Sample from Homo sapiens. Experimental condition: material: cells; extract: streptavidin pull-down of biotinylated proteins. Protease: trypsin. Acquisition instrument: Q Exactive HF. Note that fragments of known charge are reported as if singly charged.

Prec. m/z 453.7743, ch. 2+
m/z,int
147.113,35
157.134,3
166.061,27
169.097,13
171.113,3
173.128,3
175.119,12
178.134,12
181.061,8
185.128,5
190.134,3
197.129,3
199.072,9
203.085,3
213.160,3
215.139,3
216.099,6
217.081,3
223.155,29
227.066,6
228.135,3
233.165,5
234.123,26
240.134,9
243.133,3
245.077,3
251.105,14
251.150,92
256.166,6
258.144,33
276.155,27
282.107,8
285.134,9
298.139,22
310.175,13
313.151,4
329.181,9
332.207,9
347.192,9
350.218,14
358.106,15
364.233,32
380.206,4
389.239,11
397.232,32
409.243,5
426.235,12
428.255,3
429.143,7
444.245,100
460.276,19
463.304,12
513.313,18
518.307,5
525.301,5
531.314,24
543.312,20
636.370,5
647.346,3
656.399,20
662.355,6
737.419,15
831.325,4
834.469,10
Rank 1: LHLVPAEK, near certain, 99%
Modified residues: none | Formula: C42H71N11O11 | Precursor error: +0.7 ppm | Explained intensity: 58% | Backbone bonds with an ion: 7 of 7 | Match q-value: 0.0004 | From protein: MAX gene-associated protein (MGA, Q8IWI9) | Location: 204-211 | Observed mass: 905.534 Da | Order not shown by the fragments: none
Fragment assignments:
444.25 → y4
251.15 → b2
147.11 → y1
258.14 → y2-18
397.23 → y7^2
364.23 → b3
223.16 → a2
276.16 → y2
298.14 → internal PAE
543.31 → y5
656.40 → y6
350.22 → internal HLV
169.10 → internal PA
463.30 → b4
426.24 → y4-18
329.18 → y3-18
347.19 → y3
525.30 → y5-18
197.13 → internal VP
213.16 → internal LV